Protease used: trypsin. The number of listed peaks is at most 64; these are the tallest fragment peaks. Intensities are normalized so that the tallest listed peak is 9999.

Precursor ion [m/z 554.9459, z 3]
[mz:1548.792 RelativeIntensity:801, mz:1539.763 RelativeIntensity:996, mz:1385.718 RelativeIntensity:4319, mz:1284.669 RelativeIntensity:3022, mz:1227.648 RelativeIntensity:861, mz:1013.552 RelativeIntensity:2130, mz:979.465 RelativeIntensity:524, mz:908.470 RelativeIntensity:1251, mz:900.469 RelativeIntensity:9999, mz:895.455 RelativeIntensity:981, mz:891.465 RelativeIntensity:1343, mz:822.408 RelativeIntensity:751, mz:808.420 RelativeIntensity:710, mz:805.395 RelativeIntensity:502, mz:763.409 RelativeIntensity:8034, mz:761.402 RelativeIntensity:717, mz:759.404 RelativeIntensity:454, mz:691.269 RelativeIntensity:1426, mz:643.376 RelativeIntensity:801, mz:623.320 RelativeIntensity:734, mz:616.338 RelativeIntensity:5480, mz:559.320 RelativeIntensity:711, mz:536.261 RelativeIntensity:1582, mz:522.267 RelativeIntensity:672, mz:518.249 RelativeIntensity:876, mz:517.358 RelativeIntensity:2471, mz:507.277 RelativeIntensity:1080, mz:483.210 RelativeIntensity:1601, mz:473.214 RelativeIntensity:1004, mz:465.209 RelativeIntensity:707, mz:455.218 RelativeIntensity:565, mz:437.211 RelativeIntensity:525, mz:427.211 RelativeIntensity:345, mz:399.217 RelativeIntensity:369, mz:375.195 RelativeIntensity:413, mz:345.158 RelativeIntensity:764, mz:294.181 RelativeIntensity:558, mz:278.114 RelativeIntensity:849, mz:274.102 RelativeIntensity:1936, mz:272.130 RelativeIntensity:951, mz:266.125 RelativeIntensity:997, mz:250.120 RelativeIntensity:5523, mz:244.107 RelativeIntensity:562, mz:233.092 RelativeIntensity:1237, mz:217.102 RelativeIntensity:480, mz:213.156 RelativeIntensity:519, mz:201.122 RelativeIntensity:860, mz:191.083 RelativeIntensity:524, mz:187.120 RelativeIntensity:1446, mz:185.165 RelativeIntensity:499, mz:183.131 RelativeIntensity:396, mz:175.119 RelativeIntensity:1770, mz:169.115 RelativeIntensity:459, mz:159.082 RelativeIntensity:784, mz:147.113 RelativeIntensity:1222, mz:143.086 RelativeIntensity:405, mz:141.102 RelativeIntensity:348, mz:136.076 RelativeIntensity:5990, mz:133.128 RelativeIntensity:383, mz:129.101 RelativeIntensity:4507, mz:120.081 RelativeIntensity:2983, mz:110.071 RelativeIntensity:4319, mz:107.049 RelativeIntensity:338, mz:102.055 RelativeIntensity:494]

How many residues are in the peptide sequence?
15 residues long.

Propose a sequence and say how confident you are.
NYTGDVLHFGLAAER
Estimated probability: 0.99

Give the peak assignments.
imm(E)	102.055
imm(H)	110.071
imm(F)	120.081
imm(Y)	136.076
y1	175.119
a2	250.120
internal TGD	274.102
b2	278.114
y3	375.195
y9²⁺	507.277
y5	559.320
y6	616.338
y7	763.409
y8	900.469
y9	1013.552
y11	1227.648
y12	1284.669
y13	1385.718
y14	1548.792

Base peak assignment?
The peak at m/z 900.469 comes from y8, that is, the last 8 residues (HFGLAAER), charge 1+.

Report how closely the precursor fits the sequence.
The expected m/z is 554.9460, making the error -0.2 ppm.

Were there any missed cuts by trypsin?
No site was missed.

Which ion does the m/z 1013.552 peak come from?
m/z 1013.552 represents y9, namely the last 9 residues (LHFGLAAER), charge 1+.